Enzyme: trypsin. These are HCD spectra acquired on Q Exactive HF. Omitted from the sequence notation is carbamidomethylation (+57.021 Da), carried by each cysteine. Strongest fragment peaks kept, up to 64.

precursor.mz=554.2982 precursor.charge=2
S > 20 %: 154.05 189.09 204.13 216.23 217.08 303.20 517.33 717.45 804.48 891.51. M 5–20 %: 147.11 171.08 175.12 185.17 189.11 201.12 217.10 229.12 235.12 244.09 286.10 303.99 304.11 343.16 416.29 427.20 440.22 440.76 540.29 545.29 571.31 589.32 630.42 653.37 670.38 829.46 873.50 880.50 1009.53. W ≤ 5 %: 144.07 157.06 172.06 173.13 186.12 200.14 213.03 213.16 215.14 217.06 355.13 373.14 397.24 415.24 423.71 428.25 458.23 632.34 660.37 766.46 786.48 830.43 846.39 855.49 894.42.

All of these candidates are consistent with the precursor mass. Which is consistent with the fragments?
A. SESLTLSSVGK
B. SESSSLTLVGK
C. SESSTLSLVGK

The peptide is SESSSLTLVGK (B).

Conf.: 0.99
Labelled peaks:
891.51	y9
189.09	a2
217.08	b2
204.13	y2
717.45	y7
804.48	y8
303.20	y3
517.33	y5
201.12	int(SL)
416.29	y4
630.42	y6
304.11	b3
286.10	b3-H2O
873.50	y9-H2O
185.17	int(LV-CO)
147.11	y1
545.29	prec-H2O²⁺
186.12	y2-H2O
173.13	int(SL-CO)
373.14	b4-H2O
215.14	int(LT)
213.16	int(LV)
Likely interfering peptide: VENILLHDR, charge 2, m/z 554.81; its peaks: y1 175.12, b2 229.12, b3 343.16, y3 427.20, y4 540.29, y5 653.37, y6 766.46, y7 880.50